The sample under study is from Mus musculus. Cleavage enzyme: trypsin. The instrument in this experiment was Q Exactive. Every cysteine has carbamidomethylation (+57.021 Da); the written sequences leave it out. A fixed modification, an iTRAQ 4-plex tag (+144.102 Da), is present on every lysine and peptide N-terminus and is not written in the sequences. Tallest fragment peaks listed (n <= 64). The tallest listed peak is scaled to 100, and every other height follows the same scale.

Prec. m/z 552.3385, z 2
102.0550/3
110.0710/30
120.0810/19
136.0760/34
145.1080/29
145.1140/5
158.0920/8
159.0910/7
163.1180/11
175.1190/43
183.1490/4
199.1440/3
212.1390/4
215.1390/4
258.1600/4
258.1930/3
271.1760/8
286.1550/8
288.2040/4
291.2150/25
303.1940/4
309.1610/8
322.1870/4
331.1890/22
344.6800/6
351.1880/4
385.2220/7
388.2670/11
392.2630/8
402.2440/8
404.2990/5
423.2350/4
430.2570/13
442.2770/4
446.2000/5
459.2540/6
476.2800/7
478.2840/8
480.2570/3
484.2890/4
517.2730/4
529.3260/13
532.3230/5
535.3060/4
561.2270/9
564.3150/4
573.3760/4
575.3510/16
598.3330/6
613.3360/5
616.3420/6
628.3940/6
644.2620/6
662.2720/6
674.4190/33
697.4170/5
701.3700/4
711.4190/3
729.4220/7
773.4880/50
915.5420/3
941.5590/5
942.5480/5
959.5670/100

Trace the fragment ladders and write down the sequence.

The precursor sits at m/z 552.3385 with charge 2+, so the neutral mass is 1102.662 Da.

y ions: C-terminus first, starting mass water plus a proton (19.018):
y1 175.1190: +156.1012 = R
y2 288.2040: +113.0850 = L/I
y4 476.2800: +188.0760 = a mass that would fit G + M, or S + T
y5 575.3510: +99.0710 = V
y6 674.4190: +99.0680 = V
y7 773.4880: +99.0690 = V
Step from the last y ion to MH+: 330.18 = W with the terminal +144.10

b series from the N-terminal end, starting value H+ (1.007):
b1 331.1890: +330.1817 = W with the terminal +144.10
b2 430.2570: +99.0680 = V
b3 529.3260: +99.0690 = V
b4 628.3940: +99.0680 = V

Together the steps give WVVV{188.0760}LR, with each open stretch written as its mass. Each L may be isoleucine.

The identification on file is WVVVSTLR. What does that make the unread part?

ST weighs 188.080, for the gap of 188.0760.
The peptide's calculated mass is 1102.662 Da.

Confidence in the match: high, 99%
Matched peaks: 145.1080: tag ion, 158.0920: y_1-NH3, 159.0910: immonium W, 175.1190: y_1, 271.1760: y_2-NH3, 288.2040: y_2, 303.1940: a_1, 331.1890: b_1, 430.2570: b_2, 459.2540: y_4-NH3, 476.2800: y_4, 529.3260: b_3, 575.3510: y_5, 628.3940: b_4, 674.4190: y_6, 697.4170: b_5-H2O, 773.4880: y_7